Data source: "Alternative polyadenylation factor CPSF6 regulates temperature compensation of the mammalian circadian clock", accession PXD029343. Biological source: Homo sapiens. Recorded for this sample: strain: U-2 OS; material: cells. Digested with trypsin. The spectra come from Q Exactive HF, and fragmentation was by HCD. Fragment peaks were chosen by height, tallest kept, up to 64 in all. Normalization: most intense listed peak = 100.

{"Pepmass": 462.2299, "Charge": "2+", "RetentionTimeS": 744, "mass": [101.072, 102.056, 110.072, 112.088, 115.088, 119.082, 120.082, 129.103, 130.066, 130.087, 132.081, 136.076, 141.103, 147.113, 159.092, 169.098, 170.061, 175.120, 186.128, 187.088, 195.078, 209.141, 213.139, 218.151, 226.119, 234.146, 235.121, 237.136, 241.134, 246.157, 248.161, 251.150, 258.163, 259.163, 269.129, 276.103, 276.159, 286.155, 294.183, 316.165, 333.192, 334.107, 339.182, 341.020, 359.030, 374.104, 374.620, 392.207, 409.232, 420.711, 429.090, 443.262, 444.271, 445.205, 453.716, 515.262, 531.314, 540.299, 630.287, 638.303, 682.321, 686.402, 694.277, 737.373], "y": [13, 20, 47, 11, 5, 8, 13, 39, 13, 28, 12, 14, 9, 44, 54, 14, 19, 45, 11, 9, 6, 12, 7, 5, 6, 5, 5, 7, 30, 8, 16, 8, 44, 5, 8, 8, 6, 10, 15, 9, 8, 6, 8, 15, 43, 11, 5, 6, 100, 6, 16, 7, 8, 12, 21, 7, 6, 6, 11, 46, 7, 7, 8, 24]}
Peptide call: WVNDPHR (98%)
Modified residues: none
Theoretical neutral mass: 922.4409 Da
Precursor mass error: +4.6 ppm
Share of listed intensity explained: 39%
Bond coverage: 4 of 6
Protein: Golgi phosphoprotein 3 (GOLPH3, Q9H4A6)
Residues: 225-231
Organism: Homo sapiens
Precursor neutral mass: 922.445 Da
Fragment matches: 409.23 -> y3, 159.09 -> immonium W, 110.07 -> immonium H, 638.30 -> y5, 175.12 -> y1, 258.16 -> a2, 737.37 -> y6, 453.72 -> precursor-NH3++, 112.09 -> immonium R-NH3, 286.16 -> b2, 392.21 -> y3-NH3